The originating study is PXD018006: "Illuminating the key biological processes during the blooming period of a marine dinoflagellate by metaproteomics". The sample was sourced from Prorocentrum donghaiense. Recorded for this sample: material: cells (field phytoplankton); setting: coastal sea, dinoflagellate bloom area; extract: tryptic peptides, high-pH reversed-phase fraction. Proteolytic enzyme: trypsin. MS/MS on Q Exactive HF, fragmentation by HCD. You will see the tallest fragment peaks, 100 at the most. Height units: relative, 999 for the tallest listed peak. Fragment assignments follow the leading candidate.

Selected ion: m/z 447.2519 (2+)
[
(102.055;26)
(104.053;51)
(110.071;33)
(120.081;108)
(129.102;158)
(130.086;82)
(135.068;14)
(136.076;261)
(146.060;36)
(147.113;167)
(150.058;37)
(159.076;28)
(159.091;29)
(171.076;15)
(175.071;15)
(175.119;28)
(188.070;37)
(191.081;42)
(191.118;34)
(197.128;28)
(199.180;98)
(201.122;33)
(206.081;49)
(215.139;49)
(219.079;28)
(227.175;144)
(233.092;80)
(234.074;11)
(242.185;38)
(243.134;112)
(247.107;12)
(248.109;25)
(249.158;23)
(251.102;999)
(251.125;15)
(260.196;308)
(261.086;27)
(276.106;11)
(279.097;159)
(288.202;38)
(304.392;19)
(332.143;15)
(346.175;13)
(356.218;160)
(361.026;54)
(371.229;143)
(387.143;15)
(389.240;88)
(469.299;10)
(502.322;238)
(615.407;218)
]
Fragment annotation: 102.055: immonium E; 129.102: y1-H2O; 130.086: y1-NH3; 136.076: immonium Y; 147.113: y1; 199.180: internal-LL-CO; 215.139: internal-LE-CO; 227.175: internal-LL; 242.185: y2-H2O; 243.134: internal-LE; 251.102: a2; 260.196: y2; 261.086: b2-H2O; 279.097: b2; 356.218: internal-LLE; 371.229: y3-H2O; 389.240: y3; 469.299: internal-LLEL; 502.322: y4; 615.407: y5
Sequence: DYLLELK (0.98)
Elemental formula: C42H68N8O13
Precursor mass error: -1.5 ppm
Measured neutral mass: 892.489 Da